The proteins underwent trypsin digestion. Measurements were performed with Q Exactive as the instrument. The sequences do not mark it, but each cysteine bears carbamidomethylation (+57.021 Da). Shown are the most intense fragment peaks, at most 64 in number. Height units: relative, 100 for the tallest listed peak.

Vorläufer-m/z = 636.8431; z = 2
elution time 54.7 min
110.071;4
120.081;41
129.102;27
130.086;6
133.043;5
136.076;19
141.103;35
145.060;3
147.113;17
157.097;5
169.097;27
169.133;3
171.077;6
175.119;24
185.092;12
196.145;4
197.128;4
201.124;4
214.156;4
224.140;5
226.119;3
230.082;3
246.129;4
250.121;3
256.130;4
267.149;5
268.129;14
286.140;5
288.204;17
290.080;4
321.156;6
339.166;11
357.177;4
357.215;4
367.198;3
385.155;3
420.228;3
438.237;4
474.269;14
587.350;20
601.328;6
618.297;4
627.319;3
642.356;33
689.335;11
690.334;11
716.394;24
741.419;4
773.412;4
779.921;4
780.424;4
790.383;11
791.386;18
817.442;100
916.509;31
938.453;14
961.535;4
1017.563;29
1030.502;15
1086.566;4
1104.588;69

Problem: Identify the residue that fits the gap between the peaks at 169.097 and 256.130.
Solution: Gap: 87.033 | Match: serine (S) | Residue mass: 87.032

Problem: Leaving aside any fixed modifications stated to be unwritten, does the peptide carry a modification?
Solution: Modifications to report: none.

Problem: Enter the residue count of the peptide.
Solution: 12 amino acid residues.

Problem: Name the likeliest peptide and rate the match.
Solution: APSTVTEIGEIR
Match confidence: firm
Could also be: nothing close

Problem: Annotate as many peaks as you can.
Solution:
175.119  y1
288.204  y2
474.269  y4
587.350  y5
716.394  y6
817.442  y7
916.509  y8
1017.563  y9
1104.588  y10
601.328  y11(2+)
169.097  b2
256.130  b3
357.177  b4
339.166  b4-H2O
438.237  b5-H2O
141.103  a2
157.097  internal PS-CO
185.092  internal PS
201.124  internal TV
268.129  internal PST-H2O
286.140  internal PST

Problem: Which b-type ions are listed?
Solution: b2, b3 and b4.

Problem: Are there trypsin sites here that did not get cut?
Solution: Missed cleavages: none.

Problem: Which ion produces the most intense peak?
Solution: Identity of m/z 817.442: y7 - the last 7 residues (TEIGEIR), charge 1+.